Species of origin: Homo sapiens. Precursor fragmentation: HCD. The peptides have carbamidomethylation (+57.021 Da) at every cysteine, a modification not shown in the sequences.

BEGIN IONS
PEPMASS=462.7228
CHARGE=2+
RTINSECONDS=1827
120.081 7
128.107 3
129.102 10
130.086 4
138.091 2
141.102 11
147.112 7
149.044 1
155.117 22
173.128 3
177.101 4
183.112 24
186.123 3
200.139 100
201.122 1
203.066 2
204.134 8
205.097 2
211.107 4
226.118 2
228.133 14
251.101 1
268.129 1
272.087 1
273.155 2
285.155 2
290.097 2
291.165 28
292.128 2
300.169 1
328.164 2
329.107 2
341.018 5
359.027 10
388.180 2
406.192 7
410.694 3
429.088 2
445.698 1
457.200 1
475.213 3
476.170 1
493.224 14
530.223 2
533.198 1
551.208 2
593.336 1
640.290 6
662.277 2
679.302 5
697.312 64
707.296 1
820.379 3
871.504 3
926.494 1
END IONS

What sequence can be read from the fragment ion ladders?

Precursor: m/z 462.7228; charge: 2+; neutral mass: 923.431 Da.

y series from the C-terminal end, starting value H2O + H+ (19.018):
y1 147.112: +128.094 = K
y2 204.134: +57.022 = G
y3 291.165: +87.031 = S
y4 406.192: +115.027 = D
y5 493.224: +87.032 = S
y6 640.290: +147.066 = F
y7 697.312: +57.022 = G
Gap between the last y ion and the whole peptide (MH+): 227.13 = perhaps A + R, or L/I + N, or Q + V (order unknown)

b series read N-terminus first; origin at a proton (1.007):
b2 228.133: +227.126 = perhaps A + R, or L/I + N, or Q + V (order unknown)
b3 285.155: +57.022 = G

Together the steps give <227.126>GFSDSGK, with each open stretch written as its mass.

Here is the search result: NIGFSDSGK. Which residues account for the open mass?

NI weighs 227.127, for the gap of 227.126.
The whole peptide comes to 923.435 Da, against 923.431 measured.

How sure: firm, 99%
Identified fragments: 147.112: y1, 204.134: y2, 291.165: y3, 406.192: y4, 493.224: y5, 640.290: y6, 697.312: y7, 228.133: b2, 285.155: b3, 129.102: y1-H2O, 130.086: y1-NH3, 186.123: y2-H2O, 273.155: y3-H2O, 388.180: y4-H2O, 475.213: y5-H2O, 679.302: y7-H2O, 211.107: b2-NH3, 268.129: b3-NH3, 200.139: a2, 177.101: int GF-CO, 203.066: int SD, 205.097: int GF, 272.087: int SDS-H2O, 290.097: int SDS, 292.128: int GFS, 120.081: F immonium